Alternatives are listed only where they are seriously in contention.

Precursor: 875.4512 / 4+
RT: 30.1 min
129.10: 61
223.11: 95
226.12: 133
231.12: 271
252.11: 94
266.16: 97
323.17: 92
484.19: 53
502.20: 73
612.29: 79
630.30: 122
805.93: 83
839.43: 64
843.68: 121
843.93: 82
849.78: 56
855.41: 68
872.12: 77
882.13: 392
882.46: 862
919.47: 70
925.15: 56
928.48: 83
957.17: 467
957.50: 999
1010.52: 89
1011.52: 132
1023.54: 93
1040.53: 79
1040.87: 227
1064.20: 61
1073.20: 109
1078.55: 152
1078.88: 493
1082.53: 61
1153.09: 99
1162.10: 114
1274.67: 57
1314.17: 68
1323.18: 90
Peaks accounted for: 928.48: y8+, 849.78: y22+++, 882.13: y23+++, 957.17: y25+++, 1011.52: y26+++, 1040.53: y27+++, 1078.55: y28+++, 266.16: b2+, 630.30: b5+, 855.41: b7+, 1010.52: b26+++, 1153.09: y20-NH3++, 1314.17: y23-NH3++, 612.29: b5-H2O+, 323.17: PQP internal, 502.20: HNSY internal, 882.46: y23+++ isotope, 957.50: y25+++ isotope, 1040.87: y27+++ isotope, 1078.88: y28+++ isotope
Call: KHNSYPQPPQPYPAQR[+14.0157]PPGPRYPPYTTPPR [less likely]; KHNSYPQPPQPYPAQRPPGPR[+14.0157]YPPYTTPPR [less likely]

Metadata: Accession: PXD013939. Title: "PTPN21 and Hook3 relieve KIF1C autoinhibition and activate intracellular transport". Sample organism: Homo sapiens. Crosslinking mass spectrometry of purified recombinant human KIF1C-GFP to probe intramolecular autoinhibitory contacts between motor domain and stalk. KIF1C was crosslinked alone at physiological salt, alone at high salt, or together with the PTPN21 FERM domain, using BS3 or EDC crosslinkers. Purified KIF1C-GFP (with or without PTPN21-FERM) crosslinked with BS3 or EDC/sulfo-NHS, quenched, reduced, alkylated, trypsin digested, C18 stage-tip desalted; nano LC-MS/MS on Orbitrap Fusion, HCD, top speed mode. Recorded for this sample: material: purified recombinant KIF1C-GFP with PTPN21 FERM domain; treatment: PTPN21 FERM domain; salt: 150 mM NaCl. Protease used: trypsin. MS/MS acquired on Orbitrap Fusion.